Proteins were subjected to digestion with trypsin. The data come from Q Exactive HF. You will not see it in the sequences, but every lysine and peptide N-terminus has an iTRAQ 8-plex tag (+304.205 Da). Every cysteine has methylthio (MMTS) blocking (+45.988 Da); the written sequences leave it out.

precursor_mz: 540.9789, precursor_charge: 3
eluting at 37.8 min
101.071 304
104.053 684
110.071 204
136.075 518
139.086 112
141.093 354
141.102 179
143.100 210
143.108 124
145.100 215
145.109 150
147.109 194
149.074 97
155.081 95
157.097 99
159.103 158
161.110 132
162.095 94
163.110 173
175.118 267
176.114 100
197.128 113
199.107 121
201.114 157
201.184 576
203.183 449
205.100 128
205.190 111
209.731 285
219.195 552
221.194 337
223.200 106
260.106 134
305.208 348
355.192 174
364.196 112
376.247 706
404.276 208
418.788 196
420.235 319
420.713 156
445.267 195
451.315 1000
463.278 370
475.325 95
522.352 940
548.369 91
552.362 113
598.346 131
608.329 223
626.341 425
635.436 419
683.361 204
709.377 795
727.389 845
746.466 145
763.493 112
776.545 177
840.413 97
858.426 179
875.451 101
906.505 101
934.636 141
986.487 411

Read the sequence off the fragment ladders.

In neutral form, the 3+ precursor at m/z 540.9789 has a mass of 1619.915 Da.

y series, reading in from the C-terminus, initial value water plus a proton (19.018):
y1 451.315: +432.297 = K(+304.21)
y2 522.352: +71.037 = A
y3 635.436: +113.084 = L/I
y4 763.493: +128.057 = Q
From the last y ion up to MH+: 857.43 = an unread stretch

We read the b series from the N-terminus, starting from a proton (1.007):
b1 376.247: +375.240 = A with the terminal +304.21
b2 463.278: +87.031 = S
b3 626.341: +163.063 = Y
b4 727.389: +101.048 = T
b5 858.426: +131.037 = M
b6 986.487: +128.061 = Q
Whole peptide (MH+, less water) minus the last b ion: 616.42 = an unread stretch

The matching peptide is ASYTMQLAK; 1619.917 Da is its calculated mass. Note that the steps do not separate L from I.

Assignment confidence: 99%
Peak identities: imm Q at 101.071; imm M at 104.053; imm Y at 136.075; internal MQ at 260.106; b1+ at 376.247; b2-H2O+ at 445.267; y1+ at 451.315; b2+ at 463.278; y2+ at 522.352; a3+ at 598.346; b3-H2O+ at 608.329; b3+ at 626.341; y3+ at 635.436; b4-H2O+ at 709.377; b4+ at 727.389; y4-NH3+ at 746.466; y4+ at 763.493; b5-H2O+ at 840.413; b5+ at 858.426; b6+ at 986.487